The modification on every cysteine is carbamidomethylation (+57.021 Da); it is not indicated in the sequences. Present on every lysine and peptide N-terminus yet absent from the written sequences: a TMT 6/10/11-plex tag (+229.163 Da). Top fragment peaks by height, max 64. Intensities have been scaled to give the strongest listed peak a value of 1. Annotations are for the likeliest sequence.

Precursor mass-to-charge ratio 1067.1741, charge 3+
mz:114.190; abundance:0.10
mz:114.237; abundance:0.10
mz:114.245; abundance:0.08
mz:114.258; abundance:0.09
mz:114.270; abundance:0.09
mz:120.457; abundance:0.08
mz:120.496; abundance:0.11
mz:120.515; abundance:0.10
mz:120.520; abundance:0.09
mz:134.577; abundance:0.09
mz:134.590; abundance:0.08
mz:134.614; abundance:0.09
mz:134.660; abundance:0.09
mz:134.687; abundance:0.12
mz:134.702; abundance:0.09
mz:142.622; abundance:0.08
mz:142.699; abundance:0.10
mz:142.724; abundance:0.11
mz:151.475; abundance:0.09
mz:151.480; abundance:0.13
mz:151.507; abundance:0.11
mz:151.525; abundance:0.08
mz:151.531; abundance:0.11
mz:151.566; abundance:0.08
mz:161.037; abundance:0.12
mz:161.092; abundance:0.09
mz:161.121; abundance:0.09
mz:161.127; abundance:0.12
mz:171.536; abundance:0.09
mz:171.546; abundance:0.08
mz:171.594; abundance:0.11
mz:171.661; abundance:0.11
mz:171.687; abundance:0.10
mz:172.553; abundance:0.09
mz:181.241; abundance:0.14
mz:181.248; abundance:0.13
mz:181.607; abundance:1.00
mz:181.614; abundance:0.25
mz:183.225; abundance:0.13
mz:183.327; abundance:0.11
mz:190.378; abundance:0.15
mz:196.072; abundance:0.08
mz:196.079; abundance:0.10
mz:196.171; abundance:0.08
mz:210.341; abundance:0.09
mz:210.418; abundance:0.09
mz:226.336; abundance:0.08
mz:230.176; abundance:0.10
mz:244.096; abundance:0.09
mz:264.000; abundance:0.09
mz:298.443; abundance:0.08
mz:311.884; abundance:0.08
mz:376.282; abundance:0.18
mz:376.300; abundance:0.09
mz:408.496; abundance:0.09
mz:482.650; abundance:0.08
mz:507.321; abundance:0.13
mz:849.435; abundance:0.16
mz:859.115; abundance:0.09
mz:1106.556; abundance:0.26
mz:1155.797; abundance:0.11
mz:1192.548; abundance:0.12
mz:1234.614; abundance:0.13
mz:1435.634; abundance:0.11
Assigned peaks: 376.282 y1 +K, 507.321 y2 +M, 1106.556 y8, 1234.614 y10 +GA, 849.435 b6, 1192.548 b9 +NND, 1435.634 b11 +EN
Rank 1: NVGSFDNNDENVGSGMVGAPACGDVMK, 90%
Mods: only the fixed ones; Calculated mass: 3198.4786 Da; Precursor mass error: +6.8 ppm; Bond coverage: 7 of 26; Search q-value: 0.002; Protein match: Iron-sulfur cluster assembly scaffold protein IscU (iscU, P0ACD6); Position in protein: 16-42; Organism: Escherichia coli; Precursor neutral mass: 3198.500 Da; Residues whose order the peaks leave open: N1-D6, N7-D9, E10-N11, V12-V17, G18-A19, P20-V25

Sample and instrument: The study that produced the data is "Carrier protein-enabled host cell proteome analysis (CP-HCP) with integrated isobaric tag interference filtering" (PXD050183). The specimen is from Escherichia coli. Digestion was done with trypsin. Instrument = Orbitrap Fusion; fragmentation = HCD.